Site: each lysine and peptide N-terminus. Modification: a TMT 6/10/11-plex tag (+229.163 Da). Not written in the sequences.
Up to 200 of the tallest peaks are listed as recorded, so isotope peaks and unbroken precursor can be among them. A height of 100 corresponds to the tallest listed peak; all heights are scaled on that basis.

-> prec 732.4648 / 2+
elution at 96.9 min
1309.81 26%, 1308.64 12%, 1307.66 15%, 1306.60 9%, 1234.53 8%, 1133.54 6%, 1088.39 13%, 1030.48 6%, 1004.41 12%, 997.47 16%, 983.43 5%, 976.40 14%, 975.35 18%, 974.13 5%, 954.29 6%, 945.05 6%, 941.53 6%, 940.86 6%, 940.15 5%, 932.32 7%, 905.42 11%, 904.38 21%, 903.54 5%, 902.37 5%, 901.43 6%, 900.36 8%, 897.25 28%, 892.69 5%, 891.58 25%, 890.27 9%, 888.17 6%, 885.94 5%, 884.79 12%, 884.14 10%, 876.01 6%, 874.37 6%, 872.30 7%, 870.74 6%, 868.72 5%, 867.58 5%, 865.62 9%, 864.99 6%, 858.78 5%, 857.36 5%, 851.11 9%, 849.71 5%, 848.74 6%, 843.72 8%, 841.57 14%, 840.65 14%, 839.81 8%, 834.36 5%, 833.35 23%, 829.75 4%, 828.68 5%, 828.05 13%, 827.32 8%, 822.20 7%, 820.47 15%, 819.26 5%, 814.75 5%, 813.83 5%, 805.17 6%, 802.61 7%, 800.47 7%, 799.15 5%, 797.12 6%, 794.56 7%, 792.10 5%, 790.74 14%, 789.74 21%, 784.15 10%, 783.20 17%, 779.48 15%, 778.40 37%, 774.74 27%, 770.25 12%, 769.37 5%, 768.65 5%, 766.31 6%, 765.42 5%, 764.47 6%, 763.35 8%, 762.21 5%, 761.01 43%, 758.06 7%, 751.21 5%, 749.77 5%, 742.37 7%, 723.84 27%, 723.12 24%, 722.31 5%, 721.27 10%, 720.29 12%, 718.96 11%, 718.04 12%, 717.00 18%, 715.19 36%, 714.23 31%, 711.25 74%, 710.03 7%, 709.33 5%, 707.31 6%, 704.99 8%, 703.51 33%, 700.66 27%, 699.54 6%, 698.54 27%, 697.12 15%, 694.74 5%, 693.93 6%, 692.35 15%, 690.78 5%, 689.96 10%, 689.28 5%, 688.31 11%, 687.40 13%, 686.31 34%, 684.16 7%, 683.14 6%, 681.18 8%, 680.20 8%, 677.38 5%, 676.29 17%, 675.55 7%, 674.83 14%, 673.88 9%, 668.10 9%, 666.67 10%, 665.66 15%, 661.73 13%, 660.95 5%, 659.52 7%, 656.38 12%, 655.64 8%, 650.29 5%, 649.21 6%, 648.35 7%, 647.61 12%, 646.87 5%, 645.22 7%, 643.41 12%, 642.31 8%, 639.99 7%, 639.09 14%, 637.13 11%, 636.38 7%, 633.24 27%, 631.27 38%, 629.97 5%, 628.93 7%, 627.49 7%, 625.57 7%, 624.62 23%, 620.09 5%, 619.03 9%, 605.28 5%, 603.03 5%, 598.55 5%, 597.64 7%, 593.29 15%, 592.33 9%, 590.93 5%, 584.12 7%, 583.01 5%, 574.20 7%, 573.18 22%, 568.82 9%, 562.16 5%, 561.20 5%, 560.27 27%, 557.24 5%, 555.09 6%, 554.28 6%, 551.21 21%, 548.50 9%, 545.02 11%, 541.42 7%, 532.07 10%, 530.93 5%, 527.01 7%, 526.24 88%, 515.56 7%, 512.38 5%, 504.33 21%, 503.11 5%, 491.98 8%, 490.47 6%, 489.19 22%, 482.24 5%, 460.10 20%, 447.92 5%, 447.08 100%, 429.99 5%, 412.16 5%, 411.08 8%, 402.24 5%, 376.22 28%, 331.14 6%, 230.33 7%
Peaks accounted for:
331.14 b1
376.22 y1
460.10 b2
489.19 y2
560.27 y3
561.20 y3 M+1
573.18 b3
574.20 b3 M+1
631.27 y4
686.31 b4
687.40 b4 M+1
778.40 y5
779.48 y5 M+1
833.35 b5
834.36 b5 M+1
891.58 y6
892.69 y6 M+1
904.38 b6
905.42 b6 M+1
1004.41 y7
1133.54 y8
Top candidate: TELLFAALK, secure
Modifications: only the fixed ones | Elemental formula: C64[13C]8H120N12[15N]2O17 | Precursor error: -1.0 ppm | Cleavages seen: 8 of 8 | Species: Homo sapiens | Stretches of unproven order: none

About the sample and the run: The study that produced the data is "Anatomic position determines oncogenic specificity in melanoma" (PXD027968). The analysed material came from Homo sapiens. Experimental condition: strain: WM3918; material: melanoma cells; genotype: CRKL overexpression; extract: anti-V5 immunoprecipitation; multiplexed groups: V5-tagged CRKL bait (6 replicates) and untagged CRKL control (5 replicates). Cleaved with trypsin. MS2 spectra: CID, acquired on Orbitrap Fusion Lumos. Low-resolution MS/MS; allow 0.5 m/z on fragment masses.